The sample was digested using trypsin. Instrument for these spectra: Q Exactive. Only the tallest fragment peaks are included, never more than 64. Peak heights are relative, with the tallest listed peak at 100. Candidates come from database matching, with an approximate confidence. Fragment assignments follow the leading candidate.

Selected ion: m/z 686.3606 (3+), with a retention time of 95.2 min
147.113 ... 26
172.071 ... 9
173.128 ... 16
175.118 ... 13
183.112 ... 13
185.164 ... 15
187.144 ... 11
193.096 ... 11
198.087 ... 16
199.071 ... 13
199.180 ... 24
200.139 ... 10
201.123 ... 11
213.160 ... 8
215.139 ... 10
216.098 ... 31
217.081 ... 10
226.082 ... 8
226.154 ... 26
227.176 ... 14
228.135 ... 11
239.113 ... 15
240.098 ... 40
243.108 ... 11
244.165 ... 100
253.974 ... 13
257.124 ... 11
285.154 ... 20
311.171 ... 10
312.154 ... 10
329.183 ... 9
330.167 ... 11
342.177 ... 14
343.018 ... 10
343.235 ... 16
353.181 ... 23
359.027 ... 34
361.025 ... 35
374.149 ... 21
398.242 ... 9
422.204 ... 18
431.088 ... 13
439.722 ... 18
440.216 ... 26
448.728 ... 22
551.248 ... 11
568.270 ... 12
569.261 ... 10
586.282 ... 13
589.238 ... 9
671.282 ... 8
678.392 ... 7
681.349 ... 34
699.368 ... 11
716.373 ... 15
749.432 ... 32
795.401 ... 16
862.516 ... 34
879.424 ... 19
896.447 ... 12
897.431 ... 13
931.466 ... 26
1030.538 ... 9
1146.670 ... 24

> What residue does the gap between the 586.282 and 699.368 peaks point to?
For a gap of 113.086, the match is leucine or isoleucine (L/I), with residue mass 113.084.

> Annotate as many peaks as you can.
y1 147.11, y2 244.17, y3 343.24, y6 716.37, y8 931.47, y9 1030.54, b2 257.12, b5 586.28, b6 699.37, y2-H2O 226.15, b2-H2O 239.11, b2-NH3 240.10, b3-NH3 353.18, b4-NH3 440.22, b5-H2O 568.27, b5-NH3 569.26, b6-H2O 681.35, b7-H2O 795.40, b8-H2O 896.45, b8-NH3 897.43, internal QLS-H2O 311.17, internal LSE-H2O 312.15, internal QLS 329.18, internal LSE 330.17, internal NQV 342.18, internal QMN 374.15

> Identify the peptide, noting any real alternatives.
#1 QQLSELNTLVSQMNQVPK [99%]
Probable second peptide in the scan: ILGNIIAEVFKR, charge 2, m/z 686.92; its peaks: y1 175.12, b2 227.18, b4 398.24, y5 678.39, y6 749.43, y7 862.52, y10 1146.67